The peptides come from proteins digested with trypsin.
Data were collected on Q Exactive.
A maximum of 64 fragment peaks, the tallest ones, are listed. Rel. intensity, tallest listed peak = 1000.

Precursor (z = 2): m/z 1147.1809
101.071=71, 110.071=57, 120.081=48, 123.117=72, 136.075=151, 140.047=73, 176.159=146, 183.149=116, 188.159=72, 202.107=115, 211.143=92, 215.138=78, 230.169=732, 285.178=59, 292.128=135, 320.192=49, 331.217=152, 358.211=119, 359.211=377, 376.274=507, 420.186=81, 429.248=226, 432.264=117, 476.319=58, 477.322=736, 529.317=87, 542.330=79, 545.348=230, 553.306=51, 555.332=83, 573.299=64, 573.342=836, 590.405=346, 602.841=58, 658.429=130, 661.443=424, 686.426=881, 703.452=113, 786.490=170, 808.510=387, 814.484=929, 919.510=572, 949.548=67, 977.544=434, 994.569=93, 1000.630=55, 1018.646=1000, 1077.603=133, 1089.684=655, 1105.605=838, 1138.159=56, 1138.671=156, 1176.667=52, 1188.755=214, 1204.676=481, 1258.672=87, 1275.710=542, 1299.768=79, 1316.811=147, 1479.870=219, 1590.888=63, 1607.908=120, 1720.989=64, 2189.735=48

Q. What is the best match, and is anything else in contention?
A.
* (+229.16)-ETLLQYQVAPIFAITK(+229.16): confident

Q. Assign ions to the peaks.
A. 1018.646 -> y7; 814.484 -> b5; 686.426 -> b4; 1105.605 -> b7; 573.342 -> b3; 477.322 -> y2; 230.169 -> whole tag; 1089.684 -> y8; 1275.710 -> b9; 376.274 -> y1; 1204.676 -> b8; 977.544 -> b6; 661.443 -> y4; 808.510 -> y5; 359.211 -> b1; 590.405 -> y3; 545.348 -> y8^2; 429.248 -> internal APIF; 1479.870 -> y11; 1188.755 -> y9; 786.490 -> a5; 1138.671 -> precursor-NH3^2; 331.217 -> a1; 136.075 -> immonium Y; 1316.811 -> y10; 292.128 -> internal QY; 1077.603 -> a7; 658.429 -> a4; 358.211 -> internal PIF; 432.264 -> a2; 183.149 -> internal PI-CO; 211.143 -> internal PI; 1258.672 -> b9-NH3; 555.332 -> b3-H2O; 420.186 -> internal QYQ; 542.330 -> internal PIFAI; 215.138 -> internal TL; 101.071 -> immonium Q; 949.548 -> a6; 1000.630 -> y7-H2O; 120.081 -> immonium F

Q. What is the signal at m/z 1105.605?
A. m/z 1105.605 is labelled b7, which refers to the first 7 residues (ETLLQYQ), charge 1+.

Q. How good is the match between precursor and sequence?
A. The calculated m/z equals 1147.1822; accordingly, the error equals -1.2 ppm.